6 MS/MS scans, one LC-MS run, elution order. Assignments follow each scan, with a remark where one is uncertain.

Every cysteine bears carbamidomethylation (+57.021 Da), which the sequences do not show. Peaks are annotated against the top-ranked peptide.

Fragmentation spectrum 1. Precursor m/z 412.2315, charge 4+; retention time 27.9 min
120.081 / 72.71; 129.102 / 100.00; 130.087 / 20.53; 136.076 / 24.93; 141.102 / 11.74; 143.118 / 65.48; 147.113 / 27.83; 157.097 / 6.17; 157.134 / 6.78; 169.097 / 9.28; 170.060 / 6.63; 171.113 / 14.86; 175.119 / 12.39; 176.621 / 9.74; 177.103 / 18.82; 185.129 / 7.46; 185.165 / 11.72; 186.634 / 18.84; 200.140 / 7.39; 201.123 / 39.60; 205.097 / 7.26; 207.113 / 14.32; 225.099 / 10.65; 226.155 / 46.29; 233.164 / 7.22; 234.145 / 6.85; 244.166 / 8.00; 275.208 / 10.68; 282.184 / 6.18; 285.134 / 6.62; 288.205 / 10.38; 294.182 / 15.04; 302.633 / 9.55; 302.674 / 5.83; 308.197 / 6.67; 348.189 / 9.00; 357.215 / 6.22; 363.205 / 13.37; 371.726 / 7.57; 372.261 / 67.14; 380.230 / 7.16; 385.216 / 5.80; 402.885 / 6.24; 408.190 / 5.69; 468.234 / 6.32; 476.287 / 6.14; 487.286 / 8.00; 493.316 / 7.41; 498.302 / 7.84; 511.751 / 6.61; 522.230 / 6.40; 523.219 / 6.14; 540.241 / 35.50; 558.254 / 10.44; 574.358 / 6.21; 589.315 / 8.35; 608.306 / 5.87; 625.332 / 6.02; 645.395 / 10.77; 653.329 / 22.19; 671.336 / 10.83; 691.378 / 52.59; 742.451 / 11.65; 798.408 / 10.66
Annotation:
  147.113 y1
  275.208 y2
  372.261 y3
  186.634 y3 2+
  487.286 y4
  691.378 y6
  558.254 b5
  671.336 b6
  129.102 y1-H2O
  130.087 y1-NH3
  540.241 b5-H2O
  653.329 b6-H2O
  357.215 internal KDI
  120.081 imm. F
Putative IDs:
1. ENAKDIIAVGFDPKK as its M+1 isotope, 99%

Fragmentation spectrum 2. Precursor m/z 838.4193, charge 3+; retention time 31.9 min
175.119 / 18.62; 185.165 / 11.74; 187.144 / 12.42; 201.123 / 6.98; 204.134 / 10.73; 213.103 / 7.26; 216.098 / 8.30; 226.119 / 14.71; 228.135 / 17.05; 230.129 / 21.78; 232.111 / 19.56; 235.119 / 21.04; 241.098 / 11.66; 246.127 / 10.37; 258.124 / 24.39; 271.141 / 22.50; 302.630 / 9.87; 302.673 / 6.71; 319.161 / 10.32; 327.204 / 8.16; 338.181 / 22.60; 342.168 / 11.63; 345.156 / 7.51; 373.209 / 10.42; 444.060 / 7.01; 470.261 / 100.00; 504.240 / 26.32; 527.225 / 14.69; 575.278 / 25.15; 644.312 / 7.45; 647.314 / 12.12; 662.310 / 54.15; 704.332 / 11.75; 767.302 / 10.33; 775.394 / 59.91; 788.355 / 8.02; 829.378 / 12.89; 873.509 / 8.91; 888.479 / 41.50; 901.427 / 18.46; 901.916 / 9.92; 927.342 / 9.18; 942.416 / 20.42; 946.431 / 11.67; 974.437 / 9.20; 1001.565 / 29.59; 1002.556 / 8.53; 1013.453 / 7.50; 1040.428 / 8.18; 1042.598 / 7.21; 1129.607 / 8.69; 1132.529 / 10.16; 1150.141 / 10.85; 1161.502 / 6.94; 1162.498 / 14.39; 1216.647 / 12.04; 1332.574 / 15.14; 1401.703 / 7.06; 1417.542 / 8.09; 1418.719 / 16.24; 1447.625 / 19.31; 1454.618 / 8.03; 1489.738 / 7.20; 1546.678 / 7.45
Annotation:
  373.209 y3
  470.261 y4
  974.437 y9
  1454.618 y13
  901.427 y16 2+
  271.141 b3
Putative IDs:
1. GNVQVVIPHLTESYSSSQDPPEK as its M+2 isotope, 65%

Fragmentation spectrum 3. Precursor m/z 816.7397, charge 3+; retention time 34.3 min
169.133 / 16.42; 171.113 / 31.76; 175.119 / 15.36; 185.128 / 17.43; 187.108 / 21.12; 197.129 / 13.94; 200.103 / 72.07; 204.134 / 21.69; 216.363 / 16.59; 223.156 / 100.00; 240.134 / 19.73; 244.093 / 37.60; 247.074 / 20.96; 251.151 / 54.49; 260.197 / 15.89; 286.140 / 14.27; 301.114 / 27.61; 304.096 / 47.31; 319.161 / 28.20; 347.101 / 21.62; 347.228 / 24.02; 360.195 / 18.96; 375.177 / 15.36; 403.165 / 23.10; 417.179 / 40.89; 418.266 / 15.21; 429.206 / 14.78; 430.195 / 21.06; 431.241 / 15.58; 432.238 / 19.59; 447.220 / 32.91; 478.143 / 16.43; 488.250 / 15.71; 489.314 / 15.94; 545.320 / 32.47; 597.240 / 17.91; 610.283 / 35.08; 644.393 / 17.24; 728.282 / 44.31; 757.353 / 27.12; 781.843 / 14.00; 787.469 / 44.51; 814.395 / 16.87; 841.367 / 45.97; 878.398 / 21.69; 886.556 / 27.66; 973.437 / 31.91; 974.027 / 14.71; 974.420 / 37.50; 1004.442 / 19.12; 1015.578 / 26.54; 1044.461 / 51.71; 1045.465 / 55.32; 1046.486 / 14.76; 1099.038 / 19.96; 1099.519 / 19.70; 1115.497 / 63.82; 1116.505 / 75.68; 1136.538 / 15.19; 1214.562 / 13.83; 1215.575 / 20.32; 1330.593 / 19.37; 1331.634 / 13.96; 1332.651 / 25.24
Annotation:
  260.197 y2
  347.228 y3
  418.266 y4
  787.469 y9
  1015.578 y11
  1099.038 y21 2+
  251.151 b2
  597.240 b5
  728.282 b6
  841.367 b7
  1004.442 b8
  223.156 a2
  286.140 internal EVG
  301.114 internal GNE
  347.101 internal DCA
  429.206 internal GNEK
  478.143 internal DCAM
Putative IDs:
1. HIDCAMIYGNEKEVGAGIAASLK as its M+1 isotope, 85%
2. HIDCAMIYGN(+0.98)EKEVGAGIAASLK, 5%

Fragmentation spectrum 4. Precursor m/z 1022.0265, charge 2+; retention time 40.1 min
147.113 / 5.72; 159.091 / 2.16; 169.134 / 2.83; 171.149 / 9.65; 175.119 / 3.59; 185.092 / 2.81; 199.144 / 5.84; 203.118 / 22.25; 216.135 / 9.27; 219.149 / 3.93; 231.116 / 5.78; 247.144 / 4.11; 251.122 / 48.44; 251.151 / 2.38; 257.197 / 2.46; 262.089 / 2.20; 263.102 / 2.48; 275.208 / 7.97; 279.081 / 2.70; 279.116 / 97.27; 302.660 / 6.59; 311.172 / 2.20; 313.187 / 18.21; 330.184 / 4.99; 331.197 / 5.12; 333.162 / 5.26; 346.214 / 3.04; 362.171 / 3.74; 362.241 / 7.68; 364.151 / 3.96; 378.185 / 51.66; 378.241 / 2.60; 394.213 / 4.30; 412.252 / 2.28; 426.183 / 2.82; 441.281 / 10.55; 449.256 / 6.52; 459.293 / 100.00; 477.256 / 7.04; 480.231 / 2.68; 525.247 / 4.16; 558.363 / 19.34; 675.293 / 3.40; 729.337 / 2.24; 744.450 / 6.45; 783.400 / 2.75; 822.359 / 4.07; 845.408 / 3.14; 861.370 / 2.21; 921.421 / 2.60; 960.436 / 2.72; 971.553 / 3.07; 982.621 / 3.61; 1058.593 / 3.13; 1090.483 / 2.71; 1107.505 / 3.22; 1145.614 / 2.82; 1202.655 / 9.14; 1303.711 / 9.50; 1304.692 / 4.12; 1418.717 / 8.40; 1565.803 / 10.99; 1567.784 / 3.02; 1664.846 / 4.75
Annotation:
  147.113 y1
  275.208 y2
  362.241 y3
  459.293 y4
  558.363 y5
  744.450 y6
  971.553 y8
  1058.593 y9
  1145.614 y10
  1202.655 y11
  1303.711 y12
  1418.717 y13
  1565.803 y14
  783.400 y14 2+
  1664.846 y15
  279.116 b2
  378.185 b3
  477.256 b4
  257.197 y2-H2O
  441.281 y4-H2O
  251.122 a2
  449.256 a4
  171.149 internal VV-CO
  185.092 internal PS
  199.144 internal VV
  216.135 internal SK
  219.149 internal VF-CO
  231.116 internal MV
  247.144 internal VF
  263.102 internal FD
  313.187 internal PSK
  330.184 internal MVV
  346.214 internal VVF
  362.171 internal VFD
  364.151 internal FDT
  159.091 imm. W
Putative IDs:
1. FMVVFDTGSSNLWVPSKK as its M+1 isotope, 99%

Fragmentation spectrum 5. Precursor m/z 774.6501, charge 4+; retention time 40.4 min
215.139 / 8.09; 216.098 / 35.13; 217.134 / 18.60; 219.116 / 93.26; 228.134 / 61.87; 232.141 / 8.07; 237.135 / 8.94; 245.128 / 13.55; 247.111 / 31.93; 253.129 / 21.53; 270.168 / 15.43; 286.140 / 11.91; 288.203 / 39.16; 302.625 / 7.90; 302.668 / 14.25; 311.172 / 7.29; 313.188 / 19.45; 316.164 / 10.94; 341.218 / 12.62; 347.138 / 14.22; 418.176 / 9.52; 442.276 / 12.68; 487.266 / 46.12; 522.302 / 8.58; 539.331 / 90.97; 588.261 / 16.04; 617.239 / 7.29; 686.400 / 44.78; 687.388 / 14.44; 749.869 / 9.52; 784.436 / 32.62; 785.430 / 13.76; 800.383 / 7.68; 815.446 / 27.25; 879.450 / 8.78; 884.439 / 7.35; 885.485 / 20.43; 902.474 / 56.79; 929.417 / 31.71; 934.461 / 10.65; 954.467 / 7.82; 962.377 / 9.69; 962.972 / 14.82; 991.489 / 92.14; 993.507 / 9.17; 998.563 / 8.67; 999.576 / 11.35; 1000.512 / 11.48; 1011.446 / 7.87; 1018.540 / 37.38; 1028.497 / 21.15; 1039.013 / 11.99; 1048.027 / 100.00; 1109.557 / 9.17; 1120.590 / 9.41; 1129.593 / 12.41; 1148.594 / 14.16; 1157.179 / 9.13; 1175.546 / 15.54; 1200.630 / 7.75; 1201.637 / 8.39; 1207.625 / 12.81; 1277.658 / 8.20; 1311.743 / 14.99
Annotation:
  232.141 y2
  442.276 y4
  539.331 y5
  270.168 y5 2+
  686.400 y6
  815.446 y7
  902.474 y8
  1148.594 y10
  1277.658 y11
  1000.512 b10
  884.439 b24 3+
  954.467 b26 3+
  522.302 y5-NH3
  313.188 internal PSK
Putative IDs:
1. SGDAAIVRMVPSKPM(+15.99)CVEVFSEFPPLGR as its M+3 isotope, 50%
2. SGDAAIVRM(+15.99)VPSKPMCVEVFSEFPPLGR as its M+3 isotope, 40%

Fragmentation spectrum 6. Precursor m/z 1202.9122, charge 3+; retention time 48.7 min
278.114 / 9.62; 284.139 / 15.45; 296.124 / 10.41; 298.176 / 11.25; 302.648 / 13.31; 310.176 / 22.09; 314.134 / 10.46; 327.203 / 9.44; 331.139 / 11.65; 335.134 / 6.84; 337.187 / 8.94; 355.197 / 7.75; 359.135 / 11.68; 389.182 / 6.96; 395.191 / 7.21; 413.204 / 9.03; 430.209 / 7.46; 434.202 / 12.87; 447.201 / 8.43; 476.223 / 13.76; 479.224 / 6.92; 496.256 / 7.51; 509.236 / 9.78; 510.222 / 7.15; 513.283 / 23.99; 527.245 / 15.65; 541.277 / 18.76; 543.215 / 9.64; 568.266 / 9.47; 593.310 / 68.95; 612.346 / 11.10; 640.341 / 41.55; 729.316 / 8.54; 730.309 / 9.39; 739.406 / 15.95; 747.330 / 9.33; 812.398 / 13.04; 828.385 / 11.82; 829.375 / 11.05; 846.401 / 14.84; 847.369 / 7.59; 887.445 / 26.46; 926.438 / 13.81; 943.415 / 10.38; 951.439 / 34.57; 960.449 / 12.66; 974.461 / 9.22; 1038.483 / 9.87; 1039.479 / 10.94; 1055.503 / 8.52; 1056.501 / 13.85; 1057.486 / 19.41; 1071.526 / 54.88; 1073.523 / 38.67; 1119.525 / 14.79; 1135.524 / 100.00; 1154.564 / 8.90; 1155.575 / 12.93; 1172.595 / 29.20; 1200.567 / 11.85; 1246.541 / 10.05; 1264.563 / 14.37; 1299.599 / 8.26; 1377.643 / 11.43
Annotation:
  310.176 y2
  496.256 y3
  593.310 y4
  951.439 y7
  476.223 y7 2+
  1135.524 y9
  568.266 y9 2+
  1264.563 y10
  1377.643 y11
  434.202 b4
  747.330 b7
  846.401 b8
  960.449 b9
  1073.523 b10
  1172.595 b11
  479.224 y3-NH3
  887.445 y7-CH4SO
  1071.526 y9-CH4SO
  1200.567 y10-CH4SO
  729.316 b7-H2O
  730.309 b7-NH3
  828.385 b8-H2O
  829.375 b8-NH3
  943.415 b9-NH3
  1056.501 b10-NH3
  1155.575 b11-NH3
  278.114 internal YN
  284.139 internal PW
  296.124 internal PDT-H2O
  298.176 internal PIS
  314.134 internal PDT
  327.203 internal VNI
  331.139 internal SGW
  335.134 internal GYN
  355.197 internal PISG
  413.204 internal PDTV
  430.209 internal SGWV
  447.201 internal PWY
  527.245 internal PDTVN
  541.277 internal PISGW
  640.341 internal PISGWV
Putative IDs:
1. VGYNPDTVNIVPISGWVGDNMLEPSPNM(+15.99)PWYK as its M+1 isotope, 85%

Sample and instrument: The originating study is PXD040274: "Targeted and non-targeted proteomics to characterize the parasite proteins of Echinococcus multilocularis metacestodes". The sample analysed here came from Echinococcus multilocularis. enzyme=trypsin. The peptide ions were fragmented by HCD.